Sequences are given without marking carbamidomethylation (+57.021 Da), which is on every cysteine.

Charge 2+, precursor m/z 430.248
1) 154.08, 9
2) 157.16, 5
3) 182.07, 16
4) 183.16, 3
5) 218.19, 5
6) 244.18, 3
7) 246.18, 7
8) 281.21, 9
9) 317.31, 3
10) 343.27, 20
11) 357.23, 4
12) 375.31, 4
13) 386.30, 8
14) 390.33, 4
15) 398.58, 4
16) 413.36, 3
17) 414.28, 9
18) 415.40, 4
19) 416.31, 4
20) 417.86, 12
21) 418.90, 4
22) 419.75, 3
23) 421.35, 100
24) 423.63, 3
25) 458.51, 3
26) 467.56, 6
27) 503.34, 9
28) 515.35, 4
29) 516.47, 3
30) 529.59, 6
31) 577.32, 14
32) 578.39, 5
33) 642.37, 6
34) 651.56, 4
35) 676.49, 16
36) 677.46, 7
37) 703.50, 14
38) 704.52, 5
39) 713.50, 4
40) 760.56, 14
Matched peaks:
421.35: precursor-H2O++
343.27: y6-H2O++
703.50: y6+
760.56: y7+
503.34: y4+
246.18: y2+
704.52: y6+ isotope
157.16: b2+
375.31: y3+
713.50: b7+
244.18: b3+
Candidate peptides:
* VGSIQEVK (confident)
Modified residues: none
Chemical formula: C37H66N10O13
Explained intensity: 51%
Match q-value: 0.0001
Observed mass: 858.481 Da
Order not fixed by the main ion series: none

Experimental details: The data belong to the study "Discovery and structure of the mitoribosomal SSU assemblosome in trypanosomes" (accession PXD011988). The sample was prepared from Trypanosoma brucei brucei TREU927. The sample: strain: TREU927; material: affinity-purified mitoribosomal small subunit assembly intermediate. Peptides were generated by digestion with trypsin. MS used: LTQ Orbitrap Elite. Fragments were measured at unit resolution, so match them within 0.5 m/z.